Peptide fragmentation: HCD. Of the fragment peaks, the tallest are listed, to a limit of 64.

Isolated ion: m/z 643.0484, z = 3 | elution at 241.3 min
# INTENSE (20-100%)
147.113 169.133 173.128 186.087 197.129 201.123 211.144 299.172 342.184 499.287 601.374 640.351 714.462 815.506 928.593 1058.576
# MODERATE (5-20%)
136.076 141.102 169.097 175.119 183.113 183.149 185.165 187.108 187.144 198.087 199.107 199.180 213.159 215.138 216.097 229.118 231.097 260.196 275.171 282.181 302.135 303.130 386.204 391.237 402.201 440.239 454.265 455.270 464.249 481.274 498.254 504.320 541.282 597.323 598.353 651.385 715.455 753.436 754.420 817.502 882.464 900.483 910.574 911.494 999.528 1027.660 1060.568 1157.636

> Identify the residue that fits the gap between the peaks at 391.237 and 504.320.
The observed gap, 113.083, agrees with the residue mass of leucine or isoleucine (L/I), 113.084.

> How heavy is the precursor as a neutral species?
The neutral mass is 1926.123 Da, from (m/z − 1.00728) × 3.

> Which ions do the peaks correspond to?
601.374: y5, 173.128: a2, 815.506: y7, 201.123: b2, 928.593: y8, 211.144: internal LP, 342.184: internal PLM, 147.113: y1, 714.462: y6, 197.129: internal LT-H2O, 186.087: internal GQ, 299.172: internal LGQ, 499.287: b5, 386.204: b4, 391.237: y3, 900.483: b9, 185.165: internal IV-CO, 187.144: internal LT-CO, 215.138: internal LT, 183.149: internal LP-CO, 598.353: b6, 169.097: internal VS-H2O, 260.196: y2, 402.201: internal VSSQ, 455.270: internal LPLM, 1027.660: y9, 216.097: internal SQ, 882.464: b9-H2O, 481.274: b5-H2O, 303.130: internal SSQ, 198.087: internal SQ-H2O, 213.159: internal IV, 183.113: b2-H2O, 910.574: y8-H2O, 187.108: internal VS, 504.320: y4

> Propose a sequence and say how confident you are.
SLGQIVSSQVLTLPLMLK
Confidence: high

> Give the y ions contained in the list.
y1, y2, y3, y4, y5, y6, y7, y8 and y9.

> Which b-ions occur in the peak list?
b2, b4, b5, b6 and b9.

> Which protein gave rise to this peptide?
Copine-1 (CPNE1, Q99829), residues 100 to 117.

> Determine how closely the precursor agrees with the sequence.
The error is +0.5 ppm, given a calculated m/z of 643.0481.